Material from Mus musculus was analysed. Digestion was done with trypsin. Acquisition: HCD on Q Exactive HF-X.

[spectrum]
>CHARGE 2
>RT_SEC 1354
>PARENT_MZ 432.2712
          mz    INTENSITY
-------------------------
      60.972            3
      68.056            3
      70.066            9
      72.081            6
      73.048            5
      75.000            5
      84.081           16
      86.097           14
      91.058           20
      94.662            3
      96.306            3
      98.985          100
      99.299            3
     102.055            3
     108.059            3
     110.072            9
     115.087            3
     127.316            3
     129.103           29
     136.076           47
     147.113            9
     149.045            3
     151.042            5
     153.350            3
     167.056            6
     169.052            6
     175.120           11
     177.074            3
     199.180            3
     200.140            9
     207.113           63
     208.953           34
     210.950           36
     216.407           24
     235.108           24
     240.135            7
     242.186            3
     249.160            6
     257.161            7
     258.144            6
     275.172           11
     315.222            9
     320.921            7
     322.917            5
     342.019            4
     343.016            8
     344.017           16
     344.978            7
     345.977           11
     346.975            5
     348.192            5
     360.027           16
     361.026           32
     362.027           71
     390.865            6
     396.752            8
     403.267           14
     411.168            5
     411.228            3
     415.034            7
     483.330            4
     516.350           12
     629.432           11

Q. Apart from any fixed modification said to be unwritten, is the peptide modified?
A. Negative.

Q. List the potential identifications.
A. AYLIKQK, probability 99%

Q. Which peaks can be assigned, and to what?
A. 207.113 a2 | 136.076 imm Y | 129.103 y1-H2O | 235.108 b2 | 84.081 imm K-NH3 | 86.097 imm L/I | 403.267 y3 | 516.350 y4 | 629.432 y5 | 275.172 y2 | 147.113 y1 | 315.222 y5^2 | 396.752 y6^2 | 257.161 y2-H2O | 258.144 y2-NH3 | 348.192 b3 | 483.330 int LIKQ

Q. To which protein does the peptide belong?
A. IgE-binding protein (Iap, P03975), residues 485 to 491; number of other genes with the same peptide: 6.

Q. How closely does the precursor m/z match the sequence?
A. By calculation the m/z is 432.2711, which means an error of +0.2 ppm.

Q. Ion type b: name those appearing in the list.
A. b2 and b3.